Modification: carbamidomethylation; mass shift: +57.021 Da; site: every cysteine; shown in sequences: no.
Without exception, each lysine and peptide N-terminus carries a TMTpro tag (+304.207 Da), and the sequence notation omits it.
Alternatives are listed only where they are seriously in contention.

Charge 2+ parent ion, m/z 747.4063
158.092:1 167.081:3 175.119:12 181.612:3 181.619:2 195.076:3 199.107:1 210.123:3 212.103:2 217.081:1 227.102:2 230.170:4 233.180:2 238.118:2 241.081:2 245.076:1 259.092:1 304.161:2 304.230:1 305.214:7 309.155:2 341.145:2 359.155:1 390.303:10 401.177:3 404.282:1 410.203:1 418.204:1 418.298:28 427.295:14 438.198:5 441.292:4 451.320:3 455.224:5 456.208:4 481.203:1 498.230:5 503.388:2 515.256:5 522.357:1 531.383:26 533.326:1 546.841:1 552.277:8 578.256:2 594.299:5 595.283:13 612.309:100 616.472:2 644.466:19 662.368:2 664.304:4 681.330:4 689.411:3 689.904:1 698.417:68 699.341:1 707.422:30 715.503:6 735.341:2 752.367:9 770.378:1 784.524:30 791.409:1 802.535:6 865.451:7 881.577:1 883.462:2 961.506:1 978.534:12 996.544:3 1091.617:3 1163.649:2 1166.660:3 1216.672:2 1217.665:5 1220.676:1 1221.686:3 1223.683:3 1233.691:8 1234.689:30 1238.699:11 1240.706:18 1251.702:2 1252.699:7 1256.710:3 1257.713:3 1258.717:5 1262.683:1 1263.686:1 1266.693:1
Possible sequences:
1. LLLAS[Phospho]PPNER | 99%
Formula: C57[13C]7H110N15[15N]2O21P | Matched intensity: 61% | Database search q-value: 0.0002 | From protein: Rho GTPase-activating protein 29 (ARHGAP29, Q52LW3) | Location: 1025-1034 | Neutral mass: 1492.798 Da
Peak labels:
mz,ion
158.09,y1-NH3
175.12,y1
212.10,PN internal
304.16,y2
305.21,cleaved tag
309.16,PPN internal
341.15,PNE internal
390.30,a1
401.18,y3-NH3
418.20,y3
418.30,b1
438.20,PPNE internal
498.23,y4-NH3
503.39,a2
515.26,y4
531.38,b2
594.30,y5-H2O
595.28,y5-NH3
612.31,y5
616.47,a3
644.47,b3
681.33,y6-H3PO4
698.42,precursor-H3PO4 2+
715.50,b4
752.37,y7-H3PO4
784.52,b5-H3PO4
865.45,y8-H3PO4
881.58,b6-H3PO4
978.53,y9-H3PO4

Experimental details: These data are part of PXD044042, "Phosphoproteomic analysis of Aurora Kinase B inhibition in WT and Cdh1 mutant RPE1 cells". Derived from Homo sapiens. Experimental condition: strain: RPE1; material: cells; tmt mix: wild type and Cdh1 mutant, barasertib and untreated. For digestion, trypsin was used. Acquisition details: instrument Orbitrap Eclipse, fragmentation HCD.